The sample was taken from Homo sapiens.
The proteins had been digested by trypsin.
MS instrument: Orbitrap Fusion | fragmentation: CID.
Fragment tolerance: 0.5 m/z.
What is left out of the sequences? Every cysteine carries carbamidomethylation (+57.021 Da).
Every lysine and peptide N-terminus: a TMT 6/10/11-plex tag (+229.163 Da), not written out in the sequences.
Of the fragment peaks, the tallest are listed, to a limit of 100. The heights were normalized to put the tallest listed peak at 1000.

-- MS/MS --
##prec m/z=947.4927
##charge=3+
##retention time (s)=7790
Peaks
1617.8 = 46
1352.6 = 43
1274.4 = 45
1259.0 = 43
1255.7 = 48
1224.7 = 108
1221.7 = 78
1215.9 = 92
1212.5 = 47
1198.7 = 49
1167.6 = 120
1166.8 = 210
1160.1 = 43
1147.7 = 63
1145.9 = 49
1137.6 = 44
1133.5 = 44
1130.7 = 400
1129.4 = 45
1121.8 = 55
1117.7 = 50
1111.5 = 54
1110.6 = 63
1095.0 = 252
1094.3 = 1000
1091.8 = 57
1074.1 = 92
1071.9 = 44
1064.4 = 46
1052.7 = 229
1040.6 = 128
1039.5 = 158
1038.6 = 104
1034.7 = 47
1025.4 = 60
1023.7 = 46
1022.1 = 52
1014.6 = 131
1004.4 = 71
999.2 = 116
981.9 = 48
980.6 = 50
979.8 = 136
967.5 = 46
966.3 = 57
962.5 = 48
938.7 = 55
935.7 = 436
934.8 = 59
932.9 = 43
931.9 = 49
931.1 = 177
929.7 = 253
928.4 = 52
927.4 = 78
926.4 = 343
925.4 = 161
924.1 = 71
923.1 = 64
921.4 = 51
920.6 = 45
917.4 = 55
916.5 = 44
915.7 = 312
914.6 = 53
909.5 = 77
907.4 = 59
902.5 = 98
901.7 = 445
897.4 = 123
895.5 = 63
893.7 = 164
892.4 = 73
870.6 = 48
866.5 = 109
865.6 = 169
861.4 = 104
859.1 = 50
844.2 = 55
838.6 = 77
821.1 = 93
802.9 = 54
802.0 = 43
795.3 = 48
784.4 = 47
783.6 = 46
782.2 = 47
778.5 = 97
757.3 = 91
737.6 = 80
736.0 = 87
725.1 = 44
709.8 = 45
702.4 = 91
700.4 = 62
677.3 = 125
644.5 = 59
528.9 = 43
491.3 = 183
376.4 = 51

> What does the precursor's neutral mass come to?
That works out to 2839.456 Da: (m/z − 1.00728) × 3.

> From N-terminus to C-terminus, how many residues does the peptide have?
The peptide has 23 residues.

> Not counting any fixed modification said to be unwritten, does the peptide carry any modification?
No, none.

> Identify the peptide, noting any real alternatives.
VSEVIGTVSNTTAQNASSSTWDK
Conf.: very high, 99%

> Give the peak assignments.
  376.4 y1+
  491.3 y2+
  644.5 b4+
  677.3 y3+
  736.0 b13-H2O++
  757.3 b5+
  778.5 y4+
  865.6 y5+
  866.5 y5+ isotope
  870.6 y14++
  901.7 b16++
  915.7 b7+
  916.5 b7+ isotope
  979.8 b18-H2O++
  1014.6 b8+
  1039.5 y7+
  1040.6 y7+ isotope
  1110.6 y8+
  1111.5 y8+ isotope
  1166.8 b21-H2O++
  1198.7 b10-NH3+
  1215.9 b10+
  1224.7 y9+
  1352.6 y10+

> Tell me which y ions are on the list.
y1, y2, y3, y4, y5, y7, y8, y9, y10 and y14.

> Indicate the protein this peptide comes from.
Rho GTPase-activating protein 32 (ARHGAP32, A7KAX9), residues 919 to 941.

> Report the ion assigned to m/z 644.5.
The m/z 644.5 peak is b4+, meaning the first 4 residues (VSEV), charge 1+.